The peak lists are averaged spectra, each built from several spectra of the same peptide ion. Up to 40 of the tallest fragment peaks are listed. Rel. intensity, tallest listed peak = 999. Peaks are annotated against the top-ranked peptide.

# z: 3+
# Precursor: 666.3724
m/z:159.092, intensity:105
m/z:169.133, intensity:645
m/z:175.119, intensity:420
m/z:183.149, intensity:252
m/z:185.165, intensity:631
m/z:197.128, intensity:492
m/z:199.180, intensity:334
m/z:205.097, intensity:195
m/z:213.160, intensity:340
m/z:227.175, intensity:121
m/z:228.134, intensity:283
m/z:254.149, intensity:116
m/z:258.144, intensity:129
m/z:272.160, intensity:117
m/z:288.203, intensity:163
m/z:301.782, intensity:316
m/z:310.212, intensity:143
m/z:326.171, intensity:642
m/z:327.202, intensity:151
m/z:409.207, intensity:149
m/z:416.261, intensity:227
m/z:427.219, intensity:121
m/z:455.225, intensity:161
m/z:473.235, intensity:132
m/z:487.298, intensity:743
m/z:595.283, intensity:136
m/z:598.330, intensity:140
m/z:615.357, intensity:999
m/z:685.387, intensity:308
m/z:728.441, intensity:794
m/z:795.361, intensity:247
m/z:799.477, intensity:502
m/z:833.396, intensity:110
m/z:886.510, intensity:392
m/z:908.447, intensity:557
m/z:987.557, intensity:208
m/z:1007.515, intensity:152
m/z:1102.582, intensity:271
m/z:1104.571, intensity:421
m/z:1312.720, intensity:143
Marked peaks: 175.119 -> y1, 288.203 -> y2, 416.261 -> y3, 487.298 -> y4, 615.357 -> y5, 728.441 -> y6, 799.477 -> y7, 886.510 -> y8, 987.557 -> y9, 1102.582 -> y10, 1312.720 -> y12, 213.160 -> b2, 685.387 -> b7, 598.330 -> y5-NH3, 185.165 -> a2, 254.149 -> int SAL-H2O, 258.144 -> int SGL, 272.160 -> int SAL, 326.171 -> int PLD, 427.219 -> int PLDT
Ranking: {"LVSQSGLPLDTSALQAQLR": "99%"}
PTMs: none
Monoisotopic mass: 1996.0953 Da
Protein match: Enterobactin synthase component F (entF, P11454)
Stretches of unproven order: L1-V2, S3-L7, P8-L9

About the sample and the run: The material is from Escherichia coli. These are HCD spectra.